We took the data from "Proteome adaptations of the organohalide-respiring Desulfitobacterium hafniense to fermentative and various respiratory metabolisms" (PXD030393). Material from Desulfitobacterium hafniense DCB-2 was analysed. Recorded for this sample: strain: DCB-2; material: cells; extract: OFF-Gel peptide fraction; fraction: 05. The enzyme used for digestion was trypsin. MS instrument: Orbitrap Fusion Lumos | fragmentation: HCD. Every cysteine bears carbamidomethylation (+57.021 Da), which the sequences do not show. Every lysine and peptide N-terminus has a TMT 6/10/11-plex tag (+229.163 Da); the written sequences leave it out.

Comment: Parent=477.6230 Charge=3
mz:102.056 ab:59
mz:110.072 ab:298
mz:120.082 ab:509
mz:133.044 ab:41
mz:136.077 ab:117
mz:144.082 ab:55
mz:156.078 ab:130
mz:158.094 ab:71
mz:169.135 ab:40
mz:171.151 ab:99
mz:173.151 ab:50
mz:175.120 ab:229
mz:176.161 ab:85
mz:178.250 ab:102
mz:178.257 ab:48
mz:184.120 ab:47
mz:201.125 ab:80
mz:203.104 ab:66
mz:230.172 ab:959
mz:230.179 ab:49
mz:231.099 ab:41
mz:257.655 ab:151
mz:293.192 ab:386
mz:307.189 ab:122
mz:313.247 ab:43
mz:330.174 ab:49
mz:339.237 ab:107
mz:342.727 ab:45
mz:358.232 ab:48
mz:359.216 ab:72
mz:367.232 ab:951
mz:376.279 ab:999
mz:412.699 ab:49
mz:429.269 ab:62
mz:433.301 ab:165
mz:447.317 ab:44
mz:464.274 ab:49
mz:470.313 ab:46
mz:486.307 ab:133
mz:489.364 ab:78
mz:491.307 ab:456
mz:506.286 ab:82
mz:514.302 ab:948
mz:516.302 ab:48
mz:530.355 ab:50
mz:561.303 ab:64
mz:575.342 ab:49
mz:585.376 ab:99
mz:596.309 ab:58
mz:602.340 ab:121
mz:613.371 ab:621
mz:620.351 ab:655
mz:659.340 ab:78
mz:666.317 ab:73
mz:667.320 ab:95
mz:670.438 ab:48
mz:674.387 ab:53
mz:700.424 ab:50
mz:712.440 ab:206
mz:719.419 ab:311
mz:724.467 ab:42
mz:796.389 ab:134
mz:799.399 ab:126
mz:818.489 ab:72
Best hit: HFVVVEDK - near certain, 99%
Mods: only the fixed ones
Formula: C61[13C]8H109N13[15N]2O17
Calculated monoisotopic mass: 1429.8335 Da
Error: +9.5 ppm
From protein: Nitroreductase (Dhaf_0115, B8FZA1)
Termini: one end was not made by the enzyme
Order taken from the database: none
Ion assignments:
ion	m/z
y1 +K	376.28
y2 +D	491.31
y3 +E	620.35
y4 +V	719.42
y5 +V	818.49
b1 +H	367.23
b1++	184.12
b2 +F	514.30
b2++	257.66
b3 +V	613.37
b3++	307.19
b4 +V	712.44
y3-H2O	602.34
a1	339.24
a2	486.31
a3	585.38
E immonium	102.06
H immonium	110.07
F immonium	120.08
intact tag	230.17